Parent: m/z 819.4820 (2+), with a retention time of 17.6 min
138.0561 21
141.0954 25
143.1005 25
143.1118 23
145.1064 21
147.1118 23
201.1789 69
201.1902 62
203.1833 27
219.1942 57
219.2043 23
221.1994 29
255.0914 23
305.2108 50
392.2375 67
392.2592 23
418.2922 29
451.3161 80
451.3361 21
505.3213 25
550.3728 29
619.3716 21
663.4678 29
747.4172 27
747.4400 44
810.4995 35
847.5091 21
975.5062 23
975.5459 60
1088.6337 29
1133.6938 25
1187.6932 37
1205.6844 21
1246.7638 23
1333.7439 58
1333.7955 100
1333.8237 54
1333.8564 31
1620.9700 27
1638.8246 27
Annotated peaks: [(451.3161, "y1"), (550.3728, "y2"), (663.4678, "y3"), (1133.6938, "y8"), (1246.7638, "y9"), (392.2375, "b1"), (505.3213, "b2"), (619.3716, "b4"), (747.4400, "b5"), (975.5459, "b7"), (1088.6337, "b8"), (1187.6932, "b9"), (810.4995, "precursor-H2O++"), (305.2108, "whole tag")]
Potential peptides:
#1 (itraq8)-SLGGQVELVK(itraq8) | confident
PTMs: an iTRAQ 8-plex tag on the N-terminus and an iTRAQ 8-plex tag on K10
Calculated monoisotopic mass: 1636.9973 Da
Mass error: -29.2 ppm
Share of listed intensity explained: 38%
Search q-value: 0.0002
Measured neutral mass: 1636.949 Da

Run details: Source species: Arachis hypogaea. Proteins were subjected to digestion with trypsin. Spectra were acquired on TripleTOF 5600.